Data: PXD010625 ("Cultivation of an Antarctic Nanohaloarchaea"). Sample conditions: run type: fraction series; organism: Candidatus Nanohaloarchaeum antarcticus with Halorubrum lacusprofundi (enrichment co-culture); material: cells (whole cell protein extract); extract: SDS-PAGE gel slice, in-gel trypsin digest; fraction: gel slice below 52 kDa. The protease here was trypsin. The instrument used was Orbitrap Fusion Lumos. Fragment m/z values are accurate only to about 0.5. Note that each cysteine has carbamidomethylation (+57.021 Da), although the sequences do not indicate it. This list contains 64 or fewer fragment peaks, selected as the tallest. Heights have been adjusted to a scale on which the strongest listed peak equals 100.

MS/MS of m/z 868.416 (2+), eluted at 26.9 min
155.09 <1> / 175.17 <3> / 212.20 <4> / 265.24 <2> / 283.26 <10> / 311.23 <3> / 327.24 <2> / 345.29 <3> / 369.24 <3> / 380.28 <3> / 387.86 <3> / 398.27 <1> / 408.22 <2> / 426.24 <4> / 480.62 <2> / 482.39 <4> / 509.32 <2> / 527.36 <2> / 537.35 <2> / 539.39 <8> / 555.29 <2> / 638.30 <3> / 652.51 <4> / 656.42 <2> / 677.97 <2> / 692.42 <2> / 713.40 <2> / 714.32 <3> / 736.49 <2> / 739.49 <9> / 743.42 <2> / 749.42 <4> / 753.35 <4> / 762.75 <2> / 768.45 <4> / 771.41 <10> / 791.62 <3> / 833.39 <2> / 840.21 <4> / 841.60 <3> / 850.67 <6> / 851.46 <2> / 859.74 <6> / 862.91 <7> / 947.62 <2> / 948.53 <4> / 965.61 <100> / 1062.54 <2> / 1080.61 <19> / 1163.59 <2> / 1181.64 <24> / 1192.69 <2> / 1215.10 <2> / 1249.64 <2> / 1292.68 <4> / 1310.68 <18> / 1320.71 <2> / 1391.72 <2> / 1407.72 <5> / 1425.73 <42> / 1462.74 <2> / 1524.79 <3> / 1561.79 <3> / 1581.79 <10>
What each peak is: {"y1": 175.17, "b3": 212.20, "a4": 283.26, "b4": 311.23, "y3-H2O": 327.24, "y3": 345.29, "b5-H2O": 408.22, "b5": 426.24, "y4": 482.39, "y5": 539.39, "b6": 555.29, "b7-H2O": 638.30, "y6": 652.51, "y7": 739.49, "b8-H2O": 753.35, "b8": 771.41, "y15++": 791.62, "y16++": 840.21, "y8-H2O": 850.67, "y9-H2O": 947.62, "y9-NH3": 948.53, "y9": 965.61, "y10-H2O": 1062.54, "y10": 1080.61, "y11-H2O": 1163.59, "y11": 1181.64, "y12-H2O": 1292.68, "y12": 1310.68, "b14": 1391.72, "y13-H2O": 1407.72, "y13": 1425.73, "b15": 1462.74, "y14": 1524.79, "b16": 1561.79, "y15": 1581.79}
Proposed peptide: GPGVDETDPESLGHAVR, probability 99%
Chemical formula: C72H114N22O28
Calculated mass: 1734.8173 Da
Share of listed intensity explained: 82%
Backbone bonds with an ion: 15 of 16
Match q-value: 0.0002
Neutral mass: 1734.817 Da
Order not fixed by the main ion series: P9-E10